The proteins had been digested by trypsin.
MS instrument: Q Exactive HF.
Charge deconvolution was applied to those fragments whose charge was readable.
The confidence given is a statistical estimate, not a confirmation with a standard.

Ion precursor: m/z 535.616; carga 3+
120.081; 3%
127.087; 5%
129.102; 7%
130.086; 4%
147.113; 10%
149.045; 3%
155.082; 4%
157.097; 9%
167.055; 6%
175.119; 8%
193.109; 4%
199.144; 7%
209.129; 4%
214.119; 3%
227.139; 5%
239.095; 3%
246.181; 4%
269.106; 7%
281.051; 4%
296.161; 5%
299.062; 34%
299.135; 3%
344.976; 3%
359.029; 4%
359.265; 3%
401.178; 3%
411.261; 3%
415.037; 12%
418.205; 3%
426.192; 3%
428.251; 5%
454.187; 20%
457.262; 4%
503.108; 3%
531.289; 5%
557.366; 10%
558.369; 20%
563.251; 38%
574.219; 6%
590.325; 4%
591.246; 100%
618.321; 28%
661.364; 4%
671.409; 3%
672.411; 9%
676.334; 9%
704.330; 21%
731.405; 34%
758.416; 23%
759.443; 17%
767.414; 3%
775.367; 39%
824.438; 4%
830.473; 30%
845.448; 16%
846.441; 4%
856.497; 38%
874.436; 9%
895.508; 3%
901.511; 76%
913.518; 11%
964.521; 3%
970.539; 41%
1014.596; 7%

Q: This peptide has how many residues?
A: It contains 14 residues.

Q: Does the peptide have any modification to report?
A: None.

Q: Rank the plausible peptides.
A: HMANHIAVLSLNER [near certain, 99%]

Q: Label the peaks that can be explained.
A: 175.119 is y1+, 269.106 is b2+, 401.178 is y3-NH3+, 418.205 is y3+, 426.192 is a4+, 428.251 is internal LSLN, 454.187 is b4+, 531.289 is y4+, 563.251 is a5+, 574.219 is b5-NH3+, 591.246 is b5+, 618.321 is y5+, 676.334 is a6+, 704.330 is b6+, 731.405 is y6+, 775.367 is b7+, 830.473 is y7+, 846.441 is a8+, 874.436 is b8+, 901.511 is y8+, 1014.596 is y9+

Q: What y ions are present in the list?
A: y1, y3, y4, y5, y6, y7, y8 and y9.